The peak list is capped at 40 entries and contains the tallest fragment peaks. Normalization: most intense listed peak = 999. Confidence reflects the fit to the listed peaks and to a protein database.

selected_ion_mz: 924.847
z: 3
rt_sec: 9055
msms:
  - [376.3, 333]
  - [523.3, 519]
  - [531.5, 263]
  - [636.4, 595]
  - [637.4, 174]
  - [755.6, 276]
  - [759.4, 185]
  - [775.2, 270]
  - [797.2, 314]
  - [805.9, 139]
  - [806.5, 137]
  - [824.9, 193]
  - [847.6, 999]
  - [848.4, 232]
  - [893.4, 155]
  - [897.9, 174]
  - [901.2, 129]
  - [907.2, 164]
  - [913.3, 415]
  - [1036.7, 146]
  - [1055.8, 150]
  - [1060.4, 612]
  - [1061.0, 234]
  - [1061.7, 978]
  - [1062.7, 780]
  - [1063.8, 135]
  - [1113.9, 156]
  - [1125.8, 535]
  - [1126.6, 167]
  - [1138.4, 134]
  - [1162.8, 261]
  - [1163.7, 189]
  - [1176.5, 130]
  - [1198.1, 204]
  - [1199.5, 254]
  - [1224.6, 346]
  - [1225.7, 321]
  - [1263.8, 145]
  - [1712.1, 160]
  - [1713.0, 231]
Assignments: 376.3 is y1, 523.3 is y2, 636.4 is y3, 1061.7 is y7, 531.5 is y7++, 1162.8 is y8, 1263.8 is y9, 775.2 is y12++, 824.9 is y13++, 1224.6 is b12, 755.6 is b15++, 805.9 is b16++, 1125.8 is b22++, 1199.5 is b23++, 797.2 is b16-H2O++, 847.6 is b17-H2O++, 1060.4 is b21-H2O++, 637.4 is y3 M+1, 1062.7 is y7 M+1, 1163.7 is y8 M+1, 1225.7 is b12 M+1
Matches:
  ELGLVDGQELAVADVTTPQTVLFK[TMT6plex] | fairly confident
Calculated mass: 2771.5160 Da
Cleavages seen: 8 of 23
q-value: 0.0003
Source protein: NEDD8-activating enzyme E1 catalytic subunit (UBA3, Q8TBC4)
Residues: 435-458

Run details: The sample under study is from Homo sapiens. Conditions of this sample: strain: SH-SY5Y; material: cell lysate; extract: streptavidin enrichment of probe-labelled proteins. Enzyme used for proteolysis: trypsin. These are CID spectra acquired on Orbitrap Fusion Lumos. MS2 resolution: low (0.5 m/z tolerance).